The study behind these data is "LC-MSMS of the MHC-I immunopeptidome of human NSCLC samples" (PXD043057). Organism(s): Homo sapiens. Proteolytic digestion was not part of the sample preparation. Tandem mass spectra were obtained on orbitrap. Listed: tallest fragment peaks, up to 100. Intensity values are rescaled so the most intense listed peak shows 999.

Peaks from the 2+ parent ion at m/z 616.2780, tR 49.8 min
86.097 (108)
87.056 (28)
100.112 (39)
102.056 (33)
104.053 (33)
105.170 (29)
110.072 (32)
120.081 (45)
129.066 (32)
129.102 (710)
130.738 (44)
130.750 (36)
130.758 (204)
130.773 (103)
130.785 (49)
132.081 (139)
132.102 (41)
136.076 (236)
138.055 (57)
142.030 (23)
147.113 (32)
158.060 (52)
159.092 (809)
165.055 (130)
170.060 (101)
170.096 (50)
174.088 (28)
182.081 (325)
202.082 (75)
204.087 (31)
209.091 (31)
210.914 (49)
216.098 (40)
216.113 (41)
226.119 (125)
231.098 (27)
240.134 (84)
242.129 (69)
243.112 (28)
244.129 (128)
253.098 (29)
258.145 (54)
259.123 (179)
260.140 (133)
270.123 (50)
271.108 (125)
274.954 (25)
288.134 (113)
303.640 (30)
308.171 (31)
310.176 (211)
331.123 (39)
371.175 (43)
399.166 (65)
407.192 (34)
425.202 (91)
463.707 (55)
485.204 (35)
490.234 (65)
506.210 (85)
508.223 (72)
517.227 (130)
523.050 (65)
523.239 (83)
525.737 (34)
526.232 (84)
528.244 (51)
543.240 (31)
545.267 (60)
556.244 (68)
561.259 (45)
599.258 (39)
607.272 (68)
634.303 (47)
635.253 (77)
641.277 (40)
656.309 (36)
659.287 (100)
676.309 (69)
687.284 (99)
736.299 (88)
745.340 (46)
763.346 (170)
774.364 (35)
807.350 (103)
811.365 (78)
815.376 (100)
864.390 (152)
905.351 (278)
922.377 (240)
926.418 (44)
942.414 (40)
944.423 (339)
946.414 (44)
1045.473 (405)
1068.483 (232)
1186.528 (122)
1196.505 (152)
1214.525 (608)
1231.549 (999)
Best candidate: WTEKMMDKY
Match probability: 0.99
Molecular formula: C55H82N12O16S2
Monoisotopic mass: 1230.5413 Da
Source protein: Mast cell carboxypeptidase A (CPA3, P15088)
Stretches of unproven order: none
Explained peaks:
ion	m/z
y1+	182.081
y2+	310.176
y3+	425.202
y4+	556.244
y5+	687.284
y6+	815.376
y7+	944.423
y8+	1045.473
y8++	523.239
b2+	288.134
b4+	545.267
b5+	676.309
b6+	807.350
b7+	922.377
b8++	525.737
y3-H2O+	407.192
y7-H2O+	926.418
y7-H2O++	463.707
b2-H2O+	270.123
b3-H2O+	399.166
b4-NH3+	528.244
b5-NH3+	659.287
b7-NH3+	905.351
b8-NH3++	517.227
a2+	260.140
precursor-H2O++	607.272
precursor+	1231.549
internal TEKM	490.234
internal KMMD	506.210
imm E	102.056
imm M	104.053
imm Y	136.076
imm W	159.092